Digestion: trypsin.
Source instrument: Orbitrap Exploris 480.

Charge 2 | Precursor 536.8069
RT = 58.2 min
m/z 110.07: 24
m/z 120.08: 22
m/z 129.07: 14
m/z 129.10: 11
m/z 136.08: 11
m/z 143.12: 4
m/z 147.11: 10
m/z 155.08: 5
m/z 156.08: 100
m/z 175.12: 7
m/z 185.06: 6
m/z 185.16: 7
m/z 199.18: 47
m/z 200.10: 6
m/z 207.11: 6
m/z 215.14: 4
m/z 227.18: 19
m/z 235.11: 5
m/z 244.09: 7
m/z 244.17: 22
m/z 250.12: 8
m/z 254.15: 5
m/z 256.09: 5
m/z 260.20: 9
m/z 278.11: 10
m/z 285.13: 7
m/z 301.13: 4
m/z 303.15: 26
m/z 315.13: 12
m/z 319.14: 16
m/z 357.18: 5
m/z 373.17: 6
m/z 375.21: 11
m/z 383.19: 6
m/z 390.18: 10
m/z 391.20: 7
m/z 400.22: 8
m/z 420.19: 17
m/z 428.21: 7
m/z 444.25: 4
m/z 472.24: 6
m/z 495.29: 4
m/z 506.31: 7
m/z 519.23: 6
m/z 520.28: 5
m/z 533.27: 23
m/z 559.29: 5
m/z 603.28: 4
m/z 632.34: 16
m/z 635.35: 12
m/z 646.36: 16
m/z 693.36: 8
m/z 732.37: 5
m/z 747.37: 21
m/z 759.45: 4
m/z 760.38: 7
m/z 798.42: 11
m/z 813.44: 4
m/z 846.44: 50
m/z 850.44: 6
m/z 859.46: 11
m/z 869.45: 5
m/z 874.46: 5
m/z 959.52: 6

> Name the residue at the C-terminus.
Residue: lysine (K).

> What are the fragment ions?
ion	m/z
y_1	147.11
y_2	244.17
y_3	375.21
y_6	632.34
y_7	747.37
y_8	846.44
y_9	959.52
b_2	227.18
y_1-H2O	129.10
a_2	199.18
int(DSGI)	373.17

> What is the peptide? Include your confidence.
LIVDSGIMPK
Estimated confidence: high

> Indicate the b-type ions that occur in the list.
b2.

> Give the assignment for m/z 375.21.
Assignment for m/z 375.21: y_3, i.e. the last 3 residues (MPK), charge 1+.